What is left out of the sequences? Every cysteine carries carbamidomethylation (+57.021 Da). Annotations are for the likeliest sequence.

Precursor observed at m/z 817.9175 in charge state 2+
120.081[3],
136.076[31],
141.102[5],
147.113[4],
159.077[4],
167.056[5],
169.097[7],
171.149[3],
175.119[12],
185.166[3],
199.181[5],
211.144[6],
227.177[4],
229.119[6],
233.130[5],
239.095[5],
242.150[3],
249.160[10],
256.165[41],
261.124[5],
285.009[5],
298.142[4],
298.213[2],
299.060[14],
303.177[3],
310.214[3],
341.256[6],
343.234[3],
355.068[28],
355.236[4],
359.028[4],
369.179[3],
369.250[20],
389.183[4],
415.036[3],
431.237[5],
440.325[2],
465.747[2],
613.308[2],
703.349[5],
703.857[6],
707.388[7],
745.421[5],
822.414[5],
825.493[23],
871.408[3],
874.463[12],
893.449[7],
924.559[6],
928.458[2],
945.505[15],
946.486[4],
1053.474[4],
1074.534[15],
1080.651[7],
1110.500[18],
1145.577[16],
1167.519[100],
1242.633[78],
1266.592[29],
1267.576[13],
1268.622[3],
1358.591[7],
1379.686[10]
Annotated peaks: y1 +R 175.119, y2 +Q 303.177, y3 +Q 431.237, y5 +YI 707.388, y6 +D 822.414, y7 +A 893.449, y8 +C 1053.474, y9 +G 1110.500, y10 +G 1167.519, y11 +V 1266.592, y12 +L 1379.686, b3 +AAL 256.165, b4 +L 369.250, b10 928.458, a4 341.256, internal LL-CO 199.181, internal LL 227.177, internal IQ 242.150, internal ALL 298.213, Imm-Y 136.076
Proposed peptide: AALLVGGCADYIQQR
Estimated probability: 99%
Other possibilities: none close
Calculated mass: 1633.8246 Da | Precursor mass error: -2.6 ppm | Bonds covered: 11 of 14 | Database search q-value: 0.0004 | Protein's organism: Pseudomonas aeruginosa | Neutral mass: 1633.820 Da

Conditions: The material is from Pseudomonas aeruginosa BWHPSA046. Sample details: strain: PAO1; material: total cell lysate; extract: streptavidin enrichment of desthiobiotin-clicked proteins. Proteins were digested with trypsin. The mass spectrometer was Q Exactive Plus. Multiply charged fragments may be listed at their singly charged m/z, since the data were charge-deconvoluted.